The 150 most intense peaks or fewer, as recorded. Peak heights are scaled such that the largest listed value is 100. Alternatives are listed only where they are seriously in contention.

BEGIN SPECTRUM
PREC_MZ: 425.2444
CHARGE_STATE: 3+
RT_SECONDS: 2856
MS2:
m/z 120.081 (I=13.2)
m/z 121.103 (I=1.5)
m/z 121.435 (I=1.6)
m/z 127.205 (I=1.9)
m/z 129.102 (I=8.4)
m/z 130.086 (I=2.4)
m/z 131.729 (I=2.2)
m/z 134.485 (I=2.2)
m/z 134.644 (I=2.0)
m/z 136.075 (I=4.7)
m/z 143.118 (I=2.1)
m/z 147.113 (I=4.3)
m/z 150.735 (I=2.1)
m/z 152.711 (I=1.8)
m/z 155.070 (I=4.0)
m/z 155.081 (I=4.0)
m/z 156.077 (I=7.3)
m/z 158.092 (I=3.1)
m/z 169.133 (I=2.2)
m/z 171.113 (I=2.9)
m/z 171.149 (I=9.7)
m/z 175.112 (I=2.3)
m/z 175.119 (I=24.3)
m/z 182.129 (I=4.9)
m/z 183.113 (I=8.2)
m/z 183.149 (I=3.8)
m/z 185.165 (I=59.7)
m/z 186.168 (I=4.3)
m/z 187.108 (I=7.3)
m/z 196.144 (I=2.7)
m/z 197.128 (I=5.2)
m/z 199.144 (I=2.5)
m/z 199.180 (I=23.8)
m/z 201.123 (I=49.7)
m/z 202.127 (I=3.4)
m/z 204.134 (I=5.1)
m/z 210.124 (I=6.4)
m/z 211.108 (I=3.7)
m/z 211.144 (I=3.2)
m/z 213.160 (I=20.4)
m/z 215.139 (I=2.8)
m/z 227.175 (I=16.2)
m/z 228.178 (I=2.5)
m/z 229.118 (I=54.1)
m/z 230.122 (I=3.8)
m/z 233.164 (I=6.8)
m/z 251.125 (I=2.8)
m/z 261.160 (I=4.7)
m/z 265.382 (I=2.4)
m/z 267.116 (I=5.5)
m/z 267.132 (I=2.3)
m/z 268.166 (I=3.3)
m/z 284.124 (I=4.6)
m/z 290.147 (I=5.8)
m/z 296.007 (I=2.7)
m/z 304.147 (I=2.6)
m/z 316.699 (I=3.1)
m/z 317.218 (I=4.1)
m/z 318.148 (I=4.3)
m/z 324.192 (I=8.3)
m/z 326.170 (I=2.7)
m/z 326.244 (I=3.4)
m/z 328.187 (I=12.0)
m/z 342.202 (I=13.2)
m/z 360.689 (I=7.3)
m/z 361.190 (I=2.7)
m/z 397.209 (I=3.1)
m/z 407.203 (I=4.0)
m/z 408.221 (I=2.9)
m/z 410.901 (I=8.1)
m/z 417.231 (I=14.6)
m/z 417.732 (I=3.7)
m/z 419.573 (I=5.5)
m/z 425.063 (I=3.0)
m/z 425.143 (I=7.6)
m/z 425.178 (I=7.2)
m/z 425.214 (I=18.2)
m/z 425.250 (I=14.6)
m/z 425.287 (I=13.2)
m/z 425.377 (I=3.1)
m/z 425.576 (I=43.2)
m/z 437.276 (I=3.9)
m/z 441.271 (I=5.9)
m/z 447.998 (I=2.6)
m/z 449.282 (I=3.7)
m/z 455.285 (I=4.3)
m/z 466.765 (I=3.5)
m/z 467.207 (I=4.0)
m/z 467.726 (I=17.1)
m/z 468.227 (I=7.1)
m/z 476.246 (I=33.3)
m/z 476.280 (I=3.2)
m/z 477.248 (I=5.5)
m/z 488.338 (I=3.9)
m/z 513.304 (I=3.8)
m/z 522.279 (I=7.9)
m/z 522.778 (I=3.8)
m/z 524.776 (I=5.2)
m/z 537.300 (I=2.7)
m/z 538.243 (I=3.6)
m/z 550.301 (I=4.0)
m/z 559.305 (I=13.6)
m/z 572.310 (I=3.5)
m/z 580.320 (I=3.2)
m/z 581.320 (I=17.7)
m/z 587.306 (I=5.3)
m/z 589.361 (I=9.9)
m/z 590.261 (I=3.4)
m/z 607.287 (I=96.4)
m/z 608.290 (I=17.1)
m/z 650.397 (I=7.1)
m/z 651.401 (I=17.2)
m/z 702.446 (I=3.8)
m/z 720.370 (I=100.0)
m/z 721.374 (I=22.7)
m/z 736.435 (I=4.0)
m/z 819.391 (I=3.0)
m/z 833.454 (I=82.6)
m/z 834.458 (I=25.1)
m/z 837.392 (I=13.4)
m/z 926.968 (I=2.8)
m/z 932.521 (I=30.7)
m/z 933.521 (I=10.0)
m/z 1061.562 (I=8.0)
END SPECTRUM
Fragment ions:
y(1)-NH3	158.092
y(1)	175.119
a(2)	185.165
a(2) 13C	186.168
int(LL-CO)	199.180
int(VE-CO)	201.123
int(VE-CO) 13C	202.127
int(VE-H2O)	211.108
b(2)	213.160
int(LL)	227.175
int(LL) 13C	228.178
int(VE)	229.118
int(VE) 13C	230.122
y(2)	290.147
y(4) 2+	304.147
int(MK(cm))	318.148
b(3)-H2O	324.192
int(VLL)	326.244
int(VEV)	328.187
b(3)	342.202
y(5) 2+	360.689
y(5) 2+ 13C	361.190
y(6)-H2O 2+	408.221
y(6) 2+	417.231
y(6) 2+ 13C	417.732
precursor-NH3 3+	419.573
b(4)	441.271
int(EVLL)	455.285
y(7) 2+	466.765
y(3)	476.246
y(3) 13C	477.248
y(8)-H2O 2+	522.279
y(8)-H2O 2+ 13C	522.778
y(9)-NH3 2+	572.310
y(4)-NH3	590.261
y(4)	607.287
y(4) 13C	608.290
y(5)	720.370
y(5) 13C	721.374
y(6)	833.454
y(6) 13C	834.458
y(7)	932.521
y(7) 13C	933.521
y(8)	1061.562
Ranking:
* IVEVLLMK(cm)DR, likely

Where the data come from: The biological material was derived from Homo sapiens. The protein sample was treated with trypsin for digestion. The instrument was Orbitrap Fusion Lumos, and the fragmentation method was HCD.